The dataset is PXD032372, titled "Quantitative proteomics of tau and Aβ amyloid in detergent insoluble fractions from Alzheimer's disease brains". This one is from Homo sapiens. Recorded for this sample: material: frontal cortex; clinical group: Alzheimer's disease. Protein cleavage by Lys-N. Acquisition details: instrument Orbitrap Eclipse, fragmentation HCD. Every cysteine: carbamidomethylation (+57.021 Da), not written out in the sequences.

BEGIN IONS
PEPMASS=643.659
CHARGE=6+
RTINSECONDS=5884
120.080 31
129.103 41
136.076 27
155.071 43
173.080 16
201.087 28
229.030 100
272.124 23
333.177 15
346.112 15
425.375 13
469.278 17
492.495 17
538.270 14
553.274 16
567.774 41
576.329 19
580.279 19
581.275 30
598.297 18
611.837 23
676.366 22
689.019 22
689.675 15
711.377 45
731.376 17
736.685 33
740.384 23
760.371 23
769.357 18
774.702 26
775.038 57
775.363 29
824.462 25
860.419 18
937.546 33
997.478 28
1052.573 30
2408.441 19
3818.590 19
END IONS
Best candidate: KFRPSDEHHPEVKADGYVDNLAEAVDLLLQHADK
Reliability: 90%
Bond coverage: 15 of 33
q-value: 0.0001
From protein: Phospholysine phosphohistidine inorganic pyrophosphate phosphatase (LHPP, Q9H008)
Organism: Homo sapiens
Precursor neutral mass: 3855.910 Da
Order not fixed by the main ion series: K1-D6, P10-D19, L21-A22, Q30-H31, A32-K34
Assignments:
- 120.080: F immonium
- 129.103: y_1-H2O
- 136.076: Y immonium
- 201.087: internal AE
- 272.124: internal AEA
- 333.177: y_3
- 469.278: y_8^2
- 567.774: b_9^2
- 576.329: y_10^2
- 580.279: y_5-H2O
- 581.275: y_5-NH3
- 598.297: y_5
- 611.837: y_11^2
- 676.366: y_12^2
- 711.377: y_6
- 731.376: b_6
- 736.685: b_19^3
- 774.702: b_20^3
- 775.038: b_20^3 13C
- 824.462: y_7
- 860.419: b_7
- 937.546: y_8
- 997.478: b_8
- 1052.573: y_9